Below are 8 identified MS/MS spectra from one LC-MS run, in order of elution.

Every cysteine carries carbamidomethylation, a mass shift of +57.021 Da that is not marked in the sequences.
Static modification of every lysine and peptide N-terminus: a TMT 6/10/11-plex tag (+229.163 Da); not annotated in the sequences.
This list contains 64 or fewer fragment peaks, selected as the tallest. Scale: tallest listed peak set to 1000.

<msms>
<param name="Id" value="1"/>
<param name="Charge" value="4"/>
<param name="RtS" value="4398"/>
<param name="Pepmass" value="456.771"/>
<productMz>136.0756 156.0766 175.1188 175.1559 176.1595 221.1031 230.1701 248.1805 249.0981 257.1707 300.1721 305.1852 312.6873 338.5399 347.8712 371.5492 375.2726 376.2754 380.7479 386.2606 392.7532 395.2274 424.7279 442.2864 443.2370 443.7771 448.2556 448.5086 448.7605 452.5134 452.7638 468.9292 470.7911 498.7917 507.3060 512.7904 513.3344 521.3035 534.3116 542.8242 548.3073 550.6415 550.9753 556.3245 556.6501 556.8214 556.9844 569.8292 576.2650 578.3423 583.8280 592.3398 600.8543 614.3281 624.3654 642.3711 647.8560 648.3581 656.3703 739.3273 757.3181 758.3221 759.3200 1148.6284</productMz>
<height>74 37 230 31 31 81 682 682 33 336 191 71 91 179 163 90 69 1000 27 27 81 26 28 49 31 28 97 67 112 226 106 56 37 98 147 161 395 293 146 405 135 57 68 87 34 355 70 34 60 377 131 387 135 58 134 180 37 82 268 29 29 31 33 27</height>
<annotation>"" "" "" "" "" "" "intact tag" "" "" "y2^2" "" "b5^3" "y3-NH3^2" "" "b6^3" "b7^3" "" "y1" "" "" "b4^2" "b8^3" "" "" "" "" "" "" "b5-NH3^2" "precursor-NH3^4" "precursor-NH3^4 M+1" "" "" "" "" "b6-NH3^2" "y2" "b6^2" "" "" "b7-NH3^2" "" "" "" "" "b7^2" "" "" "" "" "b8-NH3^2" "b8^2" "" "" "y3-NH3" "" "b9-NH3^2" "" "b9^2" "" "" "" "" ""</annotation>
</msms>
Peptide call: RRLEEQAAQHK
Probability: 98%
Close rivals: n/a

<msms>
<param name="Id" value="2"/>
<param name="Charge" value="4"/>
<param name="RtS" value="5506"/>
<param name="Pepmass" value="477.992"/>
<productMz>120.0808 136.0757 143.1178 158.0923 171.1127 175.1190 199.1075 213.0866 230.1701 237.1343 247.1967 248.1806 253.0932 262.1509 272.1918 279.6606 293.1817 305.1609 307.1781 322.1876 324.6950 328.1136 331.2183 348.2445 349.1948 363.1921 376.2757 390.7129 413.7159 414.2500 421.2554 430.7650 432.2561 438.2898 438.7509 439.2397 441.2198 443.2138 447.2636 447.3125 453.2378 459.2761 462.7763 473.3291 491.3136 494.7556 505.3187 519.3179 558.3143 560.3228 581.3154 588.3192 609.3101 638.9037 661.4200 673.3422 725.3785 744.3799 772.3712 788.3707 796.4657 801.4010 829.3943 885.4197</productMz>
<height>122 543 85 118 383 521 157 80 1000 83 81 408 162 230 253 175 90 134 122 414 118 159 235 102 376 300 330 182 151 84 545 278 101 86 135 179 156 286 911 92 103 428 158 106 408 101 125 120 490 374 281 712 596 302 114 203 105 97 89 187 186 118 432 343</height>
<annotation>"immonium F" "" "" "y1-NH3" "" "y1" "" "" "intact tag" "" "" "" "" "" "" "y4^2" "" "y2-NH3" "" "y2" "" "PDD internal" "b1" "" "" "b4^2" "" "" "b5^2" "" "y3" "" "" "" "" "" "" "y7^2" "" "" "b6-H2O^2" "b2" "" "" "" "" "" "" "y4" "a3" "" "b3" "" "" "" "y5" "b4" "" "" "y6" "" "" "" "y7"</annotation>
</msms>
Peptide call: TQEHTPTPDDHVFR
Probability: 99%
Close rivals: n/a

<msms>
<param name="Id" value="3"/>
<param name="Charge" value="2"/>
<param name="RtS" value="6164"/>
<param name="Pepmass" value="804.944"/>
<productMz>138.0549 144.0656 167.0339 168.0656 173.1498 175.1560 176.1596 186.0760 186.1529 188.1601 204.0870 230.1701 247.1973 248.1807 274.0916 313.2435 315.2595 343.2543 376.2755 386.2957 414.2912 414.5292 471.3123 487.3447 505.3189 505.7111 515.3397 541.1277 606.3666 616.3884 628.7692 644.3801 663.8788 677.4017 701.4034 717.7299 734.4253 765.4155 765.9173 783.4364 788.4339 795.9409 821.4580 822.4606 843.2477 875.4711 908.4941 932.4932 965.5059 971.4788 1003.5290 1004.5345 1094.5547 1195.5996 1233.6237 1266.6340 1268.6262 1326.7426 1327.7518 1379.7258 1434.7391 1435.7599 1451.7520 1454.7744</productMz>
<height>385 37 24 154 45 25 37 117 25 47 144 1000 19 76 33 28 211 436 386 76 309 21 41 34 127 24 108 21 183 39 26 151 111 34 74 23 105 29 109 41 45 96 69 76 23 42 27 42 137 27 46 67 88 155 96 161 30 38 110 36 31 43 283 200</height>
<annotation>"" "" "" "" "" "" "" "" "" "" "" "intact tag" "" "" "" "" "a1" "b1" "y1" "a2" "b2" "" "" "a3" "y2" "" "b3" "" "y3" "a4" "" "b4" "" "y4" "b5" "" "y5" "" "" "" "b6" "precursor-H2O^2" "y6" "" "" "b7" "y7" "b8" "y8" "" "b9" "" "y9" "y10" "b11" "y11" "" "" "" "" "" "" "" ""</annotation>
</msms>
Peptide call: LATEGSSGATEK
Probability: 99%
Close rivals: n/a

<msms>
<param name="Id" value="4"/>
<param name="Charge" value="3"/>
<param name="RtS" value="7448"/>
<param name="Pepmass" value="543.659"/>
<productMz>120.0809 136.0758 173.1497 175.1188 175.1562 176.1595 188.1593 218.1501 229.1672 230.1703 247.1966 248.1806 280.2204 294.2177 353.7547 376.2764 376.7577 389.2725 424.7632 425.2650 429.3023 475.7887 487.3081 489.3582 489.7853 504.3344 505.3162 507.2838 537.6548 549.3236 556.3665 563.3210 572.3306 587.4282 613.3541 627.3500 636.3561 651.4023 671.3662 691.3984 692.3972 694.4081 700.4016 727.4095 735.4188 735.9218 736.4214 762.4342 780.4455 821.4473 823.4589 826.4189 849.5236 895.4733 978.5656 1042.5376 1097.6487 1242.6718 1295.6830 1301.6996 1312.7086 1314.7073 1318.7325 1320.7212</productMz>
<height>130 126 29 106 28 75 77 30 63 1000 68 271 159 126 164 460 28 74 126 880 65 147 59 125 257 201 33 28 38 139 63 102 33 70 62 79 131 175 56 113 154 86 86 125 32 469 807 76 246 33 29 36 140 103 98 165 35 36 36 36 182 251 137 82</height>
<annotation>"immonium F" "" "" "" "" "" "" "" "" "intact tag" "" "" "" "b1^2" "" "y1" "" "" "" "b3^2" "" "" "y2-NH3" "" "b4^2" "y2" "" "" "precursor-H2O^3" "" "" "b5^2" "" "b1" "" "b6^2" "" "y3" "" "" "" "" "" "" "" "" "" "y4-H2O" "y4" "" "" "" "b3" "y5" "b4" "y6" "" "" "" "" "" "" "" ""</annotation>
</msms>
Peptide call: KFDEFQK
Probability: 99%
Close rivals: n/a

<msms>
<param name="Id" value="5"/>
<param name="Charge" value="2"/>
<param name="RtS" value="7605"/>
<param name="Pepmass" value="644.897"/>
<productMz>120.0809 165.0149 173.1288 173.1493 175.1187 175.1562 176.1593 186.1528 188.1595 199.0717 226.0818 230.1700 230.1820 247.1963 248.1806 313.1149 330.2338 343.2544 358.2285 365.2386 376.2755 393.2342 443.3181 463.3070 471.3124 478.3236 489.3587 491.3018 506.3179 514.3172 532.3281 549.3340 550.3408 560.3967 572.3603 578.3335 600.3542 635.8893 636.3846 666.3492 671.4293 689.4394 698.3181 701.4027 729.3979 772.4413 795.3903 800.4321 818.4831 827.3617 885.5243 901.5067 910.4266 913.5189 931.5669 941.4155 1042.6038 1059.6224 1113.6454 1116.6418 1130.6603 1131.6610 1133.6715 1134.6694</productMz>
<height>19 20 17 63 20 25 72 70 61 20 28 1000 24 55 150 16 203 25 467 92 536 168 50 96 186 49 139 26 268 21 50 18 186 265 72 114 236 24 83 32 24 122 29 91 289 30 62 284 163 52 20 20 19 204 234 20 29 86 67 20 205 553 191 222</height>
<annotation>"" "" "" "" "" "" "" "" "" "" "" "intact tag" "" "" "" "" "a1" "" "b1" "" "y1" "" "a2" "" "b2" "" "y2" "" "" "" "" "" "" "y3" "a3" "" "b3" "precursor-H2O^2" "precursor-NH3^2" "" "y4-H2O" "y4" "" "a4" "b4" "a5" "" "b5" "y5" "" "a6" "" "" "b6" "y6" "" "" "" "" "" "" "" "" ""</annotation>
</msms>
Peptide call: QLEEALK
Probability: 99%
Close rivals: n/a

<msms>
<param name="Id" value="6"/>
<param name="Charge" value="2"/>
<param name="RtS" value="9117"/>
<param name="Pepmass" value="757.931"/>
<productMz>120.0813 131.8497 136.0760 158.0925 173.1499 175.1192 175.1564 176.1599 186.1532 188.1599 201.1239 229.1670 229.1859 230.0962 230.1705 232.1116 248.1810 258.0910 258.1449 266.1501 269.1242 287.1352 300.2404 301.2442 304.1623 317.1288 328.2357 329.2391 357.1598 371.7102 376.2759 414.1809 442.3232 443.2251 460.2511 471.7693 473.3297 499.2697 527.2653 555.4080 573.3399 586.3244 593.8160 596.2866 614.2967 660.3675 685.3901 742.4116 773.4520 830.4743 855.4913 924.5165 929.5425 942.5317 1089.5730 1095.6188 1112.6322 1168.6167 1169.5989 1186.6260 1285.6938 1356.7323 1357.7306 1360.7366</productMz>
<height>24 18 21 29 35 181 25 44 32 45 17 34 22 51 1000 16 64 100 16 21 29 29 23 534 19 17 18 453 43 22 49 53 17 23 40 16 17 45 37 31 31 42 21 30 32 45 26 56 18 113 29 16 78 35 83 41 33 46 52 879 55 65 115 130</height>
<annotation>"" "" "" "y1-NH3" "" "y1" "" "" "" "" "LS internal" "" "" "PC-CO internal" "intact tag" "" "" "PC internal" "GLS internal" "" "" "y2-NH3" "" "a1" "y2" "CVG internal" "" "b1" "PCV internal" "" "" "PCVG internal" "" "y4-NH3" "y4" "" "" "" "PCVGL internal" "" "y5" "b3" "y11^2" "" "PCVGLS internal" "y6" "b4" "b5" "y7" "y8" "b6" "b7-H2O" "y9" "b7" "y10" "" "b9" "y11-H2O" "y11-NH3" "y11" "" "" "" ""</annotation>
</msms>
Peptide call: VPCVGLSIGVER
Probability: 99%
Close rivals: n/a

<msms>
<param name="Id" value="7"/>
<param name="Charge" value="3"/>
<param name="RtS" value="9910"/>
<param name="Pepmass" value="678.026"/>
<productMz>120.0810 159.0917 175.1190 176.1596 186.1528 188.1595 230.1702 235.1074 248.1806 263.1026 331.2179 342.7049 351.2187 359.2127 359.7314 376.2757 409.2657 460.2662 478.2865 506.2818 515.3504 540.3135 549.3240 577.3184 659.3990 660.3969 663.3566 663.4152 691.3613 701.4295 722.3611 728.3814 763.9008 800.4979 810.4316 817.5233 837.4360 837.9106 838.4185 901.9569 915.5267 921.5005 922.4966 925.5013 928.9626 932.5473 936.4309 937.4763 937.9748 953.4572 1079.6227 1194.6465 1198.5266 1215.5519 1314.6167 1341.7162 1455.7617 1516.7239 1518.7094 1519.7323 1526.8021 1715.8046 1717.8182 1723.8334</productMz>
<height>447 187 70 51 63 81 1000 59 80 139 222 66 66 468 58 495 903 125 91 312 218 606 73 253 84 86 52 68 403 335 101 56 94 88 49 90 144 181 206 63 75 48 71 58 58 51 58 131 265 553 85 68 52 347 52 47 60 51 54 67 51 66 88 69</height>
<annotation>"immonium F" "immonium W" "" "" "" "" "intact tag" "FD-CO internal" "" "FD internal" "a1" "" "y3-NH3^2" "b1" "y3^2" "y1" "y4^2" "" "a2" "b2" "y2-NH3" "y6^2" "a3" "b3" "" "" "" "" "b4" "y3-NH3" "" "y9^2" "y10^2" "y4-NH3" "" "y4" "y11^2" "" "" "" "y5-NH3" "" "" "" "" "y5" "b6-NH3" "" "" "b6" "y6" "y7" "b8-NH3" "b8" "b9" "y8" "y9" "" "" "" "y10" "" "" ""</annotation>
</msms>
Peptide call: EFANFDFDVWRK
Probability: 99%
Close rivals: n/a

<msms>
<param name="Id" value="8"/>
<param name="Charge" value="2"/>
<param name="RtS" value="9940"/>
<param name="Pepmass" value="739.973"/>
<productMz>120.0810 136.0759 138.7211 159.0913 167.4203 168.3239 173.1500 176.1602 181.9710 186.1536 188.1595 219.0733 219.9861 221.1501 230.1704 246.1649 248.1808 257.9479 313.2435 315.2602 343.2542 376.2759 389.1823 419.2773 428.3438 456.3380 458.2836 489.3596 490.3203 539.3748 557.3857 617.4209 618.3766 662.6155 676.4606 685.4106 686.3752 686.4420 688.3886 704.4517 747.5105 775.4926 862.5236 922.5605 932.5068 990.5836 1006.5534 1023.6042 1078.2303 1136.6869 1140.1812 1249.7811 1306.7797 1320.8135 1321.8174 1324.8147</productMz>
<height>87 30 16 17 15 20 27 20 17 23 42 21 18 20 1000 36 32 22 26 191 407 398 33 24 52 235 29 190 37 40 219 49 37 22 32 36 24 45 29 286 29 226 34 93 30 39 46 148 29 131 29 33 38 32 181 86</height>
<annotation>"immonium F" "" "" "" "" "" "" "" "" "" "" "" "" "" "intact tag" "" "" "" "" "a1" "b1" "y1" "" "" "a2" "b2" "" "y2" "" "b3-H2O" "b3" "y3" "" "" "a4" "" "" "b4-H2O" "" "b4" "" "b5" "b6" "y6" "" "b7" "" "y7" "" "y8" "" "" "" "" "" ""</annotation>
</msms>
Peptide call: LLTFASQLK
Probability: 99%
Close rivals: n/a

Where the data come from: The sample material stems from Homo sapiens. Sample conditions: material: lung tissue; clinical group: never-smoker lung adenocarcinoma without EGFR or ALK alteration; extract: tryptic peptides, high-pH reversed-phase fraction, global proteome; fraction: 11. The peptides result from digestion with trypsin. Acquired on Q Exactive with HCD.